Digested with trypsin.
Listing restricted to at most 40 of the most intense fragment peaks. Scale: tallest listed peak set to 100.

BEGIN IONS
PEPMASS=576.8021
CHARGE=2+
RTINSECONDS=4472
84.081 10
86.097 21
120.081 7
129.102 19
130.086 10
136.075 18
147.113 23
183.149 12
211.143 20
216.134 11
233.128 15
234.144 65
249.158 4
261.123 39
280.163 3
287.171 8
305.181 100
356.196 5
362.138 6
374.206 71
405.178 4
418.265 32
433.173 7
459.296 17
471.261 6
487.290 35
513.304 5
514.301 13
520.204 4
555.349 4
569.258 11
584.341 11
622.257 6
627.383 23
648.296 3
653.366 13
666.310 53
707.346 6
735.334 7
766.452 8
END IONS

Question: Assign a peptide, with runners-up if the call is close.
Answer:
- LPYLPC[Trioxidation]LASK | 90%

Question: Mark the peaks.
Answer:
147.113: y1
234.144: y2
305.181: y3
418.265: y4
569.258: y5
666.310: y6
211.143: b2
374.206: b3
487.290: b4
584.341: b5
735.334: b6
129.102: y1-H2O
130.086: y1-NH3
216.134: y2-H2O
287.171: y3-H2O
648.296: y6-H2O
356.196: b3-H2O
183.149: a2
459.296: a4
707.346: a6
233.128: internal-PY-CO
261.123: internal-PY
362.138: internal-LPC[Trioxidation]
433.173: internal-PC[Trioxidation]LA
471.261: internal-PYLP
520.204: internal-PC[Trioxidation]LAS
84.081: imm(K-NH3)
86.097: imm(L/I)
136.075: imm(Y)

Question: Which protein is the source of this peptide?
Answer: agmatinase (SMACR_04037, A0A8S8ZX87), residues 59 to 68.

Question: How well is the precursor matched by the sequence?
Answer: That is an error of 0.0 ppm, since the calculated m/z is 576.8021.